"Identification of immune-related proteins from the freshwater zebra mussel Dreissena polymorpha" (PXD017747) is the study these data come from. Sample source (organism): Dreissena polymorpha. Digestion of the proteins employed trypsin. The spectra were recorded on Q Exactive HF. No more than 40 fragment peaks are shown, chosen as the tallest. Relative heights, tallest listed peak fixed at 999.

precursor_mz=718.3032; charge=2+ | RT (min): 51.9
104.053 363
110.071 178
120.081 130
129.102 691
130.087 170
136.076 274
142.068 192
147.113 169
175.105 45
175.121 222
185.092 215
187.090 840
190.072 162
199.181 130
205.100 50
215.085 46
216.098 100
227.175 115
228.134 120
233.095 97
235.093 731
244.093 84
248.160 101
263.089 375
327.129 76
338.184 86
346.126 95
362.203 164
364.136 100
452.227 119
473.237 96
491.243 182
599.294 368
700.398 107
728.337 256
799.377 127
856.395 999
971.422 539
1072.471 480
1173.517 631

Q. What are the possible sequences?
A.
  MMTTDGAEFNYR | 0.99

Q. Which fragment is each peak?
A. y1 +R (175.121); y2 +Y (338.184); y3 +N (452.227); y4 +F (599.294); y5 +E (728.337); y6 +A (799.377); y7 +G (856.395); y8 +D (971.422); y9 +T (1072.471); y10 +T (1173.517); b2 +MM (263.089); b3 +T (364.136); b3-18 (346.126); a2 (235.093); MT-28 internal (205.100); MT-18 internal (215.085); MT internal (233.095); DGA internal (244.093); imm M (104.053); imm F (120.081); imm Y (136.076)

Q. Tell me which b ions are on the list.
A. b2 and b3.

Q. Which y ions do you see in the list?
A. y1, y2, y3, y4, y5, y6, y7, y8, y9 and y10.